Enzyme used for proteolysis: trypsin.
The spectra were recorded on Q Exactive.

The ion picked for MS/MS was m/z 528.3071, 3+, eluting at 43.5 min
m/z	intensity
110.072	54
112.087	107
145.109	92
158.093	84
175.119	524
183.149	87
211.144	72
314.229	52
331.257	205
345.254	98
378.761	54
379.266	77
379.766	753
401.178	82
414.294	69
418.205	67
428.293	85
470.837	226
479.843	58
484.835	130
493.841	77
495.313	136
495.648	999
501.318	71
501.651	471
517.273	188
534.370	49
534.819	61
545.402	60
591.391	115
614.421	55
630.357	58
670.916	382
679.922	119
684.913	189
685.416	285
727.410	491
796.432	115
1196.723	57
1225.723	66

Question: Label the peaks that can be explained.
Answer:
ion	m/z
y1+ +R	175.119
y3+ +NE	418.205
y4+ +V	517.273
y5+ +I	630.357
y6+ +P	727.410
b2++ +(itraq4)-K(itraq4)K(itraq4)	345.254
y1-NH3+	158.093
y3-NH3+	401.178
y7-H3PO4+	796.432
y8-H3PO4++	534.819
b3-H3PO4++	379.766
b4-H3PO4++	428.293
b5-H3PO4++	484.835
b6-H3PO4++	534.370
b7-H3PO4++	591.391
p-H3PO4+++	495.648
internal-PI-CO	183.149
internal-PI	211.144
imm. R-NH3	112.087
cleaved tag	145.109

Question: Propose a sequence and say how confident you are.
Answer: (itraq4)-K(itraq4)K(itraq4)S(ph)PIVNER 0.99